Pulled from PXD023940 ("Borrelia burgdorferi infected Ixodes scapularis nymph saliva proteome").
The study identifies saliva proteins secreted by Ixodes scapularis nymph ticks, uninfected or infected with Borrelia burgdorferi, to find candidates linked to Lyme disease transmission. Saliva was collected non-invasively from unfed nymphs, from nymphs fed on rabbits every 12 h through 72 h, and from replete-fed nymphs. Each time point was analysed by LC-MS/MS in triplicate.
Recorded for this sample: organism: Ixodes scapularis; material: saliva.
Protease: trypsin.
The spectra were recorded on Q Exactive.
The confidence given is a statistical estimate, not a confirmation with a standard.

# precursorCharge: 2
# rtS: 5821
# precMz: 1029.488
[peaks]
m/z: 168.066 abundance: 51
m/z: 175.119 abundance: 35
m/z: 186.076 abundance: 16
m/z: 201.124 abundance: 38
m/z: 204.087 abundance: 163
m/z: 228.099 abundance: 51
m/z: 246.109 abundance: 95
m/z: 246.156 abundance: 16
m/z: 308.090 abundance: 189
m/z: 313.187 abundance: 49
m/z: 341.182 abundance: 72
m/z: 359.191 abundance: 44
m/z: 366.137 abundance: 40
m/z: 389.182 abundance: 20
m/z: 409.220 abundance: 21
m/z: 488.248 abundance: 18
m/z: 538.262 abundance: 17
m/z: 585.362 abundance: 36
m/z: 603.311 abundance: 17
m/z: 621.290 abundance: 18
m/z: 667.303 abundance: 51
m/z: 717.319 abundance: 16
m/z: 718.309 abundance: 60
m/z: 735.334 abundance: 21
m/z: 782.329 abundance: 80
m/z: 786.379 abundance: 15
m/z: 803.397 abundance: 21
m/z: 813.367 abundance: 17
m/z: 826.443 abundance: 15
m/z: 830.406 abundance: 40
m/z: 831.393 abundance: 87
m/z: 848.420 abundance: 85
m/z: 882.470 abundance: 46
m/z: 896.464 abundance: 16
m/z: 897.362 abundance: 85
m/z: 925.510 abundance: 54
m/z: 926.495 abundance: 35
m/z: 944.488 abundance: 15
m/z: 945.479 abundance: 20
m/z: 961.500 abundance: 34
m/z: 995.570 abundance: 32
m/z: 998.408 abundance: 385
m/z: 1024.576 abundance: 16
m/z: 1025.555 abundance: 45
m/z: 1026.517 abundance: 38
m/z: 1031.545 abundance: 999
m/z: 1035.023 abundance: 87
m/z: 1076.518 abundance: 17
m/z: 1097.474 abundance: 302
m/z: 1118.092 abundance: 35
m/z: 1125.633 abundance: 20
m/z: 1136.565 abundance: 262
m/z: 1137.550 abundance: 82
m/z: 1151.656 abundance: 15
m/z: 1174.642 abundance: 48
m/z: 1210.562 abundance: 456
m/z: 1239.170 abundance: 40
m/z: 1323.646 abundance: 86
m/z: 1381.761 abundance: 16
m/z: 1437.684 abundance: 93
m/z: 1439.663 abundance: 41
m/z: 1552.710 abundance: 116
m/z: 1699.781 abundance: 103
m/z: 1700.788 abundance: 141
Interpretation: SGTIFDNILVTDDEEYAR
Assignment confidence: likely
Fragment matches:
y1	175.119
int VT	201.124
b3-H2O	228.099
b3	246.109
y2	246.156
b4-H2O	341.182
b4	359.191
y3	409.220
b5-H2O	488.248
y4	538.262
b6	621.290
y5	667.303
b7-H2O	717.319
b7-NH3	718.309
b7	735.334
y6	782.329
b8-H2O	830.406
b8-NH3	831.393
b8	848.420
y7	897.362
b9	961.500
y8	998.408
y9	1097.474
y10	1210.562
y11	1323.646
y12	1437.684
y13	1552.710
y14	1699.781
y14 M+1	1700.788